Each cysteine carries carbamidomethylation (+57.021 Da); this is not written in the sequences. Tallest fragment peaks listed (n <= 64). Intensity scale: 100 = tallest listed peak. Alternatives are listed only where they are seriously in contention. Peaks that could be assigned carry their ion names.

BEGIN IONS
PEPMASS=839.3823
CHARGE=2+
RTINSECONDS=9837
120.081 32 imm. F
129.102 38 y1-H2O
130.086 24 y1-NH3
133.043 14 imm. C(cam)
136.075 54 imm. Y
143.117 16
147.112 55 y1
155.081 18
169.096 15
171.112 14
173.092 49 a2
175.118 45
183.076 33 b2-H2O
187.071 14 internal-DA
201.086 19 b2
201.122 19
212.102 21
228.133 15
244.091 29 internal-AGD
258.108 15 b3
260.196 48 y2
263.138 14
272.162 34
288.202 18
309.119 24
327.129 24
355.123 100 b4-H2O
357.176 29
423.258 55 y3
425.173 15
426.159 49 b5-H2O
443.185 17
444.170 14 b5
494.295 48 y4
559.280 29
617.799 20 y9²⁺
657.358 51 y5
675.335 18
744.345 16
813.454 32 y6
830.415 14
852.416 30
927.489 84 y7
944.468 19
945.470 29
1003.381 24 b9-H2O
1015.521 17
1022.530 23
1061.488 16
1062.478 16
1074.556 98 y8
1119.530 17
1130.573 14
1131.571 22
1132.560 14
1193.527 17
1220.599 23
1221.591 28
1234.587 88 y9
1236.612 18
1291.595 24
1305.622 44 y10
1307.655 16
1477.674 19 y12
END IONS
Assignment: EAGDACFNK(fo)YAYLK, 0.90
Formula: C75H108N18O24S
Monoisotopic mass: 1676.7505 Da
Backbone bonds with an ion: 12 of 13
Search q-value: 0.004
Precursor neutral mass: 1676.750 Da

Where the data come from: For digestion, trypsin was used. Recorded with HCD fragmentation (instrument: Q Exactive).